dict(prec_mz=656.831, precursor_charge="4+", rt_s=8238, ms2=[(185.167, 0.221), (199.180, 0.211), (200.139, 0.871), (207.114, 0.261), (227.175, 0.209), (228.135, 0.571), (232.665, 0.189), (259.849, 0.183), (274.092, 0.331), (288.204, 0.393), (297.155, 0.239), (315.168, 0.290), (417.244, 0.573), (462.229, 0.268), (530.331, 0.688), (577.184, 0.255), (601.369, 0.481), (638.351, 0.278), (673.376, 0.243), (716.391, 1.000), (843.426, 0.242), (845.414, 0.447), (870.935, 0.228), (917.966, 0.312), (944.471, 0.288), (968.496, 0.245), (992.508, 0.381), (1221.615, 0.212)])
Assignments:
m/z 288.204: y2+ +IR
m/z 417.244: y3+ +E
m/z 530.331: y4+ +L
m/z 601.369: y5+ +A
m/z 716.391: y6+ +D
m/z 992.508: y8+ +FE
m/z 917.966: y15++
m/z 968.496: y16++ +T
m/z 228.135: b2+ +NL
m/z 315.168: b3+ +S
m/z 462.229: b4+ +F
m/z 297.155: b3-H2O+
m/z 200.139: a2+
Peptide matches:
1) NLSFNITEDELKEVFEDALEIR (0.99)
Modified residues: none
Calculated mass: 2623.3017 Da
Explained intensity: 62%
Cleavages seen: 11 of 21
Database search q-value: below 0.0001

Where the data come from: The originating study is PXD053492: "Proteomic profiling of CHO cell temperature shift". Material from Cricetulus griseus was analysed. Digestion protease: trypsin. For these measurements the instrument was Orbitrap Eclipse and fragmentation was done by HCD.